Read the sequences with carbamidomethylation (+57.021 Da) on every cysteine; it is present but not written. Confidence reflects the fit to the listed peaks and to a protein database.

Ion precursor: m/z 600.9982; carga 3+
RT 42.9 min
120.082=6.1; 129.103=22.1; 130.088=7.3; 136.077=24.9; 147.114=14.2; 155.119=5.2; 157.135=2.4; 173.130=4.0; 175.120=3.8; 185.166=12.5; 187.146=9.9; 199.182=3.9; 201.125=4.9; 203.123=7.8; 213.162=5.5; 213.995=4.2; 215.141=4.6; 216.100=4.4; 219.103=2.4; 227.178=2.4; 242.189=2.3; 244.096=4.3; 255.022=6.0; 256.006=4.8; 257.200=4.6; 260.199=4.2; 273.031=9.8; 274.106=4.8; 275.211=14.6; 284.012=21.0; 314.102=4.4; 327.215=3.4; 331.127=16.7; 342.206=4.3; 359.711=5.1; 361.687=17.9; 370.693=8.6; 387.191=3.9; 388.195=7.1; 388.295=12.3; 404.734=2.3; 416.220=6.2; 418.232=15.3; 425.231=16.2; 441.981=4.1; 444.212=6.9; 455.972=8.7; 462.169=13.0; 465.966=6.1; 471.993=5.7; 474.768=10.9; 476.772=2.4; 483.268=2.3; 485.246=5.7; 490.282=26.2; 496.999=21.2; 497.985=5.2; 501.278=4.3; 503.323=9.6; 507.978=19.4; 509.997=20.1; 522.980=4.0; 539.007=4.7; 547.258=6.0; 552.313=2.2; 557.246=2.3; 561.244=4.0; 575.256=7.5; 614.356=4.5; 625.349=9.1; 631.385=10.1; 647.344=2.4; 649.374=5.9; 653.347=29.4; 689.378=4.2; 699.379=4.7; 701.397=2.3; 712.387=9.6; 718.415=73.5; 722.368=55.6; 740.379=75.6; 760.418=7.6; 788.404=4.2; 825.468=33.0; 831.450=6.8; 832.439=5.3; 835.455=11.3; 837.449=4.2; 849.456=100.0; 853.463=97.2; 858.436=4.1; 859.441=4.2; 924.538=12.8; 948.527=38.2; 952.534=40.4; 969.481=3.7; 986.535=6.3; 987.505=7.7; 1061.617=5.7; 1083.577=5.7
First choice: RGLYYSLVMSQDIKK (0.99)
Modified residues: none | Calculated monoisotopic mass: 1799.9604 Da | Share of listed intensity explained: 74% | Bonds covered: 12 of 14 | From protein: ATP-binding cassette sub-family B member 5 (ABCB5, Q2M3G0) | Location: 613-627
Peak assignments: 129.103 -> y1-H2O, 130.088 -> y1-NH3, 136.077 -> imm(Y), 147.114 -> y1, 173.130 -> SL-CO internal, 185.166 -> LV-CO internal, 201.125 -> SL internal, 213.162 -> LV internal, 216.100 -> SQ internal, 242.189 -> IK internal, 244.096 -> QD internal, 257.200 -> y2-H2O, 275.211 -> y2, 327.215 -> b3, 331.127 -> SQD internal, 359.711 -> y6²⁺, 361.687 -> b6-H2O²⁺, 370.693 -> b6²⁺, 388.295 -> y3, 418.232 -> b7-H2O²⁺, 425.231 -> y7²⁺, 444.212 -> SQDI internal, 462.169 -> MSQD internal, 474.768 -> y8²⁺, 476.772 -> b8²⁺, 490.282 -> b4, 503.323 -> y4, 614.356 -> y5-NH3, 625.349 -> a5, 631.385 -> y5, 653.347 -> b5, 712.387 -> a6, 718.415 -> y6, 722.368 -> b6-H2O, 740.379 -> b6, 825.468 -> a7, 831.450 -> y7-H2O, 832.439 -> y7-NH3, 835.455 -> b7-H2O, 849.456 -> y7, 853.463 -> b7, 924.538 -> a8, 948.527 -> y8, 952.534 -> b8, 1061.617 -> y9, 1083.577 -> b9

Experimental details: Sampled organism(s): Homo sapiens. For digestion, trypsin was used. The data were collected using HCD fragmentation.